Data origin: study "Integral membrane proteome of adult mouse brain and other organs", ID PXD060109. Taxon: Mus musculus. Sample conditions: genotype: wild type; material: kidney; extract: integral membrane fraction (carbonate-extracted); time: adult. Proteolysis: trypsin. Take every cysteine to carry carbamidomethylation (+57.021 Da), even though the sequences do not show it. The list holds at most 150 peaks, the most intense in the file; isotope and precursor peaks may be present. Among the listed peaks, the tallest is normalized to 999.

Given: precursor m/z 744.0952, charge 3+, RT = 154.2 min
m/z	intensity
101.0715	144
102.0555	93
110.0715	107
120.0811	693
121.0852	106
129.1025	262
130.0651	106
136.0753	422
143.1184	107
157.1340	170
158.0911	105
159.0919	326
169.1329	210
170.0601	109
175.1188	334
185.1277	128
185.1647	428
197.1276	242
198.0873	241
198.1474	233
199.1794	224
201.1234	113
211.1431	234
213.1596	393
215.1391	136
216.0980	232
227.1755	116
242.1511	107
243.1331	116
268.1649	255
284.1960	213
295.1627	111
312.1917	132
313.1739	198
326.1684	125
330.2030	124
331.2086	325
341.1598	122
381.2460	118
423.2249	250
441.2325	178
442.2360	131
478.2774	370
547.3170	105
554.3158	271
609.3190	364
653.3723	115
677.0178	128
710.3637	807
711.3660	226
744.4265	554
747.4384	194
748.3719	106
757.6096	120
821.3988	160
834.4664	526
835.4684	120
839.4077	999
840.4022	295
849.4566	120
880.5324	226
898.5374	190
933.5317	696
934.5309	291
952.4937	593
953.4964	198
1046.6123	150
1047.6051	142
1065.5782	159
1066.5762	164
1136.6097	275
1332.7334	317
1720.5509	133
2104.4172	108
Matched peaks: 839.4077 y7 | 710.3637 y6 | 120.0811 imm. F | 952.4937 y8 | 185.1647 a2 | 213.1596 b2 | 478.2774 y4 | 609.3190 y5 | 175.1188 y1 | 159.0919 imm. W | 331.2086 y3 | 1332.7334 y12 | 1136.6097 y10 | 268.1649 int PVA | 197.1276 int PV | 211.1431 int LP | 711.3660 y6 isotope | 880.5324 b8-H2O | 199.1794 int LL-CO | 284.1960 b3 | 169.1329 int PV-CO | 953.4964 y8 isotope | 898.5374 b8 | 157.1340 int AL-CO | 1066.5762 y9 isotope | 821.3988 y7-H2O | 1065.5782 y9 | 215.1391 int LT | 312.1917 int TLP | 185.1277 int AL | 227.1755 int LL | 243.1331 int LE | 121.0852 imm. F isotope | 158.0911 y1-NH3 | 102.0555 imm. E
Sequence: LVATWLTLPVALLETMFGVR
Confidence: confident, 99%
Modified residues: none | Molecular formula: C106H172N24O26S | Monoisotopic mass: 2229.2595 Da | Error: +1.9 ppm | Explained intensity: 57% | Backbone bonds with an ion: 12 of 19 | Protein match: Lysocardiolipin acyltransferase 1 (Lclat1, Q3UN02) | Position in protein: 46-65 | Protein's organism: Mus musculus | Precursor neutral mass: 2229.264 Da